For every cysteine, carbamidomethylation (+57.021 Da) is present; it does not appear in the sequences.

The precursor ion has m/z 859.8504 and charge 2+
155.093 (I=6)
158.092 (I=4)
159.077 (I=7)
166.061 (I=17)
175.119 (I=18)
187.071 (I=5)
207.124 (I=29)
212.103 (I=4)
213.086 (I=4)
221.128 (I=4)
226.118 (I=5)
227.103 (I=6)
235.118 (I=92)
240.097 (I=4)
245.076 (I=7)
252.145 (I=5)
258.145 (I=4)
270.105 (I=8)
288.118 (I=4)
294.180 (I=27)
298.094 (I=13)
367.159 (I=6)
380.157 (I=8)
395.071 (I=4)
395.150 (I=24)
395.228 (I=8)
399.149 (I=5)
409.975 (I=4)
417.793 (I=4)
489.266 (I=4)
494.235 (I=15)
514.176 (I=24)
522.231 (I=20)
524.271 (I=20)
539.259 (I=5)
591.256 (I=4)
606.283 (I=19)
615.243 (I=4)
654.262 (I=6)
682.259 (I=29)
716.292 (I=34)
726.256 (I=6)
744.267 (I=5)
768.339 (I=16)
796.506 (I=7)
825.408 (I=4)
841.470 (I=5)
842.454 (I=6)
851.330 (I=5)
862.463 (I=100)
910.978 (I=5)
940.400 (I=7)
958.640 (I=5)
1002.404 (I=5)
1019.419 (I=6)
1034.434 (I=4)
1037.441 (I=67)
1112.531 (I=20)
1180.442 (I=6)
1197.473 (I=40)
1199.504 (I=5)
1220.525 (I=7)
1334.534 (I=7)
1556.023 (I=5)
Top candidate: TGEPHCPGDEDETFK
Probability: 0.99
PTMs: only the fixed ones; Precursor mass error: -1.6 ppm; Bond coverage: 10 of 14; Protein: Carboxypeptidase D (CPD, O75976); Position in protein: 304-318; Organism: Homo sapiens; Residues the ladder does not order: T1-G2, G8-D9, E10-D11, F14-K15
Annotated peaks: 159.077 [b2], 270.105 [b3-H2O], 288.118 [b3], 294.180 [y2], 367.159 [b4-H2O], 395.150 [int PHC], 395.228 [y3], 399.149 [int PGDE], 494.235 [a5], 514.176 [int PGDED], 522.231 [b5], 524.271 [y4], 654.262 [a6], 682.259 [b6], 716.292 [y12^2], 768.339 [y6], 851.330 [parent-NH3^2], 940.400 [y8], 1019.419 [y9-H2O], 1037.441 [y9], 1180.442 [y10-NH3], 1197.473 [y10], 1334.534 [y11]

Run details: Sample origin: Homo sapiens. Conditions of this sample: strain: HEK-293; material: cells; method: Q Exactive shotgun LC-MS/MS. Digestion protease: trypsin. The spectra were recorded with HCD fragmentation.